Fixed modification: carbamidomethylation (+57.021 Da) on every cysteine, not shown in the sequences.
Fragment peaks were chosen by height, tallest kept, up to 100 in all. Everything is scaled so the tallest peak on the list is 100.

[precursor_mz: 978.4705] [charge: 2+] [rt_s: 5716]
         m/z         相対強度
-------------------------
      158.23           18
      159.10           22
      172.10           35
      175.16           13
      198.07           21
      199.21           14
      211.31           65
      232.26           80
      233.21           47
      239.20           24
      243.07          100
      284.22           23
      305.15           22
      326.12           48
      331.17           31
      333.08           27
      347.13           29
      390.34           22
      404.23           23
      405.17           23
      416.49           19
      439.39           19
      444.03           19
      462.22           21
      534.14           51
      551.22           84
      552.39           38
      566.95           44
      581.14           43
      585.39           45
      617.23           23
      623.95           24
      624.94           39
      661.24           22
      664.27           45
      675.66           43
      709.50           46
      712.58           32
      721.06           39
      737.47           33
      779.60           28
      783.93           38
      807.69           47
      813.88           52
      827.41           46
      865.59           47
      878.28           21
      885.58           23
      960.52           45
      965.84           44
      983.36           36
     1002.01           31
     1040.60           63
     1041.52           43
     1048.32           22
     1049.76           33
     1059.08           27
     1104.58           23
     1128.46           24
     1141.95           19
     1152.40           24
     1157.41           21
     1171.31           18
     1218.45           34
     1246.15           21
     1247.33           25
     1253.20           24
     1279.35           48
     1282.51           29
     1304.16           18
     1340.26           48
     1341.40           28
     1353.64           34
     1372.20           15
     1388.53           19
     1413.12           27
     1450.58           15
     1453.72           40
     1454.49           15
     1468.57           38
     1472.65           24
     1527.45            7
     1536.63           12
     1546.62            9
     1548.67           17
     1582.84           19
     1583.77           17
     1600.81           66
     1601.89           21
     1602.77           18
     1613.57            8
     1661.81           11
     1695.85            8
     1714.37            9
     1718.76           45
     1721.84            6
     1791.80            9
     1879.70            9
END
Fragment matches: b2 (172.10), y1 (175.16), y2 (232.26), b3 (243.07), y3 (347.13), y4 (404.23), y5 (551.22), y5 isotope (552.39), b6 (617.23), y6 (664.27), y7 (827.41), y9 (983.36), y10 (1040.60), y10 isotope (1041.52), y12 (1282.51), b14-NH3 (1388.53), y14 (1453.72), y15-H2O (1582.84), y15-H2O isotope (1583.77), y15 (1600.81), y15 isotope (1601.89), y16-H2O (1695.85)
Leading candidate: GNAIFNGNQGGVYIFGDGR (high)
PTMs: none
Formula: C86H126N26O27
Calculated mass: 1954.9286 Da
Precursor error: -1.1 ppm
Matched intensity: 29%
Bonds covered: 15 of 18
Precursor neutral mass: 1954.926 Da

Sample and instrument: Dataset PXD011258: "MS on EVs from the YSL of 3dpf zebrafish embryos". Organism(s): Danio rerio. Proteins were subjected to digestion with trypsin. Spectra from LTQ Orbitrap, fragmentation method HCD. The fragment scans are low resolution (about ±0.5 m/z).